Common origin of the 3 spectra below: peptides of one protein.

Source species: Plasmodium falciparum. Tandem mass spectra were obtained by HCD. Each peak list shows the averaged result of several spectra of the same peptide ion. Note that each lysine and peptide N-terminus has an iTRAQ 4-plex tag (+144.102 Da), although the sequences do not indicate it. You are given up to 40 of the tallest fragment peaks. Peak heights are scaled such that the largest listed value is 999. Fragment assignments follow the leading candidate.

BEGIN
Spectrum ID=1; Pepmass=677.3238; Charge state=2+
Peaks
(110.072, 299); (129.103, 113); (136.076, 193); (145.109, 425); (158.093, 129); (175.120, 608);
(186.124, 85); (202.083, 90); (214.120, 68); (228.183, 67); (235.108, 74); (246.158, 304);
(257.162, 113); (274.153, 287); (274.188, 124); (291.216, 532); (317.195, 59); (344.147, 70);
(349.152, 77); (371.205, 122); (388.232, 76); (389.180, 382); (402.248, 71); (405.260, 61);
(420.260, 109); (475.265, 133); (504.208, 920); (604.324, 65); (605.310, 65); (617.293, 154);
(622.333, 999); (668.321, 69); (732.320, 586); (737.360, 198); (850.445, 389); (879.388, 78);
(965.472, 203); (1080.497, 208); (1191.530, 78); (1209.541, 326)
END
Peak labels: 175.120: y_1 | 274.188: y_2 | 388.232: y_3 | 475.265: y_4 | 622.333: y_5 | 737.360: y_6 | 850.445: y_7 | 965.472: y_8 | 274.153: b_1 | 389.180: b_2 | 504.208: b_3 | 617.293: b_4 | 732.320: b_5 | 879.388: b_6 | 158.093: y_1-NH3 | 257.162: y_2-NH3 | 371.205: y_3-NH3 | 604.324: y_5-H2O | 605.310: y_5-NH3 | 246.158: a_1 | 668.321: precursor-H2O²⁺ | 186.124: int(NV-CO) | 202.083: int(SN) | 214.120: int(NV) | 235.108: int(FS) | 344.147: int(DDL) | 349.152: int(FSN) | 145.109: intact tag
Candidates, best first:
1) EDDLDFSNVR (prob. 0.99)

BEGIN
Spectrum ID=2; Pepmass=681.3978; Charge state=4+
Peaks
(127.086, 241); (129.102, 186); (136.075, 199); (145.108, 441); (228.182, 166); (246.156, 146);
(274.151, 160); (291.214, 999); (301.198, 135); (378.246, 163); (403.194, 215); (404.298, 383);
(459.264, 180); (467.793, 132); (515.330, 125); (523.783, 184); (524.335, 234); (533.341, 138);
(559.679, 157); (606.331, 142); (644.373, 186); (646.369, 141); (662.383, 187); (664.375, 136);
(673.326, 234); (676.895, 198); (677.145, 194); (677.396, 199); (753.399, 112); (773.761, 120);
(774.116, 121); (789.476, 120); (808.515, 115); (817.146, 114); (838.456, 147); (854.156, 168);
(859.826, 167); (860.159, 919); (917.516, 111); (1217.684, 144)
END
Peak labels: 291.214: y_1 | 404.298: y_2 | 533.341: y_3 | 662.383: y_4 | 467.793: y_5²⁺ | 524.335: y_6²⁺ | 789.476: y_9²⁺ | 559.679: y_10³⁺ | 817.146: y_15³⁺ | 274.151: b_1 | 403.194: b_2 | 917.516: b_5 | 459.264: b_5²⁺ | 523.783: b_6²⁺ | 838.456: b_10²⁺ | 773.761: b_14³⁺ | 515.330: y_3-H2O | 644.373: y_4-H2O | 246.156: a_1 | 676.895: precursor-H2O⁴⁺ | 677.145: precursor-NH3⁴⁺ | 145.108: intact tag | 677.396: precursor-NH3⁴⁺ M+1
Candidates, best first:
1) EEIKEEVKEEIKEEIK (prob. 0.99)

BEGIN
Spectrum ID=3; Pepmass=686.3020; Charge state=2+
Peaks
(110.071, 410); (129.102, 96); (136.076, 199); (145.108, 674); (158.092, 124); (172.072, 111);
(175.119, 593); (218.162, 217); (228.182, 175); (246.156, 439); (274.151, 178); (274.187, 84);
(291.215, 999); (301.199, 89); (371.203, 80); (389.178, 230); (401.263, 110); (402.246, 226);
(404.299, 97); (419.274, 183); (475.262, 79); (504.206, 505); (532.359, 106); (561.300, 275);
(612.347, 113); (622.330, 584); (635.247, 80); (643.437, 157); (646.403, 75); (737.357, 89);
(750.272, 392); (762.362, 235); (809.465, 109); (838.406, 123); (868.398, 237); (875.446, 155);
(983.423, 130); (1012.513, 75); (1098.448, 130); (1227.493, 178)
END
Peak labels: 175.119: y_1 | 274.187: y_2 | 475.262: y_4 | 622.330: y_5 | 737.357: y_6 | 868.398: y_7 | 983.423: y_8 | 274.151: b_1 | 389.178: b_2 | 504.206: b_3 | 635.247: b_4 | 750.272: b_5 | 158.092: y_1-NH3 | 371.203: y_3-NH3 | 246.156: a_1 | 145.108: intact tag
Candidates, best first:
1) EDDMDFSNVR (prob. 0.99)

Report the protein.
Uncharacterized protein PF3D7_1120000 (PF11_0207, Q8IIG7).

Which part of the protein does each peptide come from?
EDDLDFSNVR (185-194), EDDMDFSNVR (297-306), EEIKEEVKEEIKEEIK (648-663).

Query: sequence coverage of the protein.
Coverage by residue: 36 of 1070 (3%).